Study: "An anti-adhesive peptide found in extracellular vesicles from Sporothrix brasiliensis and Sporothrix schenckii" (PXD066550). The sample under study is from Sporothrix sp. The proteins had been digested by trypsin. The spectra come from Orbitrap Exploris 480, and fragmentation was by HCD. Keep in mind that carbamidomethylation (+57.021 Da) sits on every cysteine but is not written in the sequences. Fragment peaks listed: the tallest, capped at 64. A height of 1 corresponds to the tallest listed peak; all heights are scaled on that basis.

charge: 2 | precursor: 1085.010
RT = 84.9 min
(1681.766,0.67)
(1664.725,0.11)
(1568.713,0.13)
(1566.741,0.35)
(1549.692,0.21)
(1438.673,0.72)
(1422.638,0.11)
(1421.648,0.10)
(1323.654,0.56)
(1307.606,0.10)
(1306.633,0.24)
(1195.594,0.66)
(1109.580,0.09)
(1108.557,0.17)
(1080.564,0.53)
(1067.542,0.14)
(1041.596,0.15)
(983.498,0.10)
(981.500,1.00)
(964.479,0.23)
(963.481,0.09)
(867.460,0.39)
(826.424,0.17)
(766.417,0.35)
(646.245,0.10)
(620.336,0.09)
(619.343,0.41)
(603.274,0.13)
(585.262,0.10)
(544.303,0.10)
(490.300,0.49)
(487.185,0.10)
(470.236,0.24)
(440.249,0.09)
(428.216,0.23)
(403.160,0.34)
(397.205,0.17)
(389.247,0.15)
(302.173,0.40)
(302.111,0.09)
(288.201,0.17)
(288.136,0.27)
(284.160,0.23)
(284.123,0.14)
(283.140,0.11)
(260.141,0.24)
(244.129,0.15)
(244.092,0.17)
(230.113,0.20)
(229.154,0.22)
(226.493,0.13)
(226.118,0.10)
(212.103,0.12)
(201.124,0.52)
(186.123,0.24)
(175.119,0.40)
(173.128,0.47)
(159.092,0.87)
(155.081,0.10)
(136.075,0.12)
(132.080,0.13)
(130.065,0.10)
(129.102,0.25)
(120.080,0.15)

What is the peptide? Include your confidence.
SLTWDQDQDVNTFETTIR
Reliability: 99%
Alternatives: n/a

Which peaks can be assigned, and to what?
981.500 (y(8)); 159.092 (imm(W)); 1438.673 (y(12)); 1681.766 (y(14)); 1195.594 (y(10)); 1323.654 (y(11)); 1080.564 (y(9)); 201.124 (b(2)); 490.300 (y(4)); 173.128 (a(2)); 619.343 (y(5)); 302.173 (b(3)); 175.119 (y(1)); 867.460 (y(7)); 766.417 (y(6)); 1566.741 (y(13)); 403.160 (internal-TWD); 288.136 (internal-TW); 470.236 (b(4)-H2O); 1306.633 (y(11)-NH3); 260.141 (internal-TW-CO); 284.160 (b(3)-H2O); 964.479 (y(8)-NH3); 1549.692 (y(13)-NH3); 288.201 (y(2)); 244.092 (internal-DQ); 120.080 (imm(F)); 389.247 (y(3)); 603.274 (b(5)); 1664.725 (y(14)-NH3); 585.262 (b(5)-H2O); 1421.648 (y(12)-NH3); 302.111 (internal-WD); 963.481 (y(8)-H2O)

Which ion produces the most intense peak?
What appears at m/z 981.500 is y(8), namely the last 8 residues (NTFETTIR), charge 1+.

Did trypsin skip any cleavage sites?
Count: 0.

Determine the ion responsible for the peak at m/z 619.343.
The signal at m/z 619.343 corresponds to y(5), namely the last 5 residues (ETTIR), charge 1+.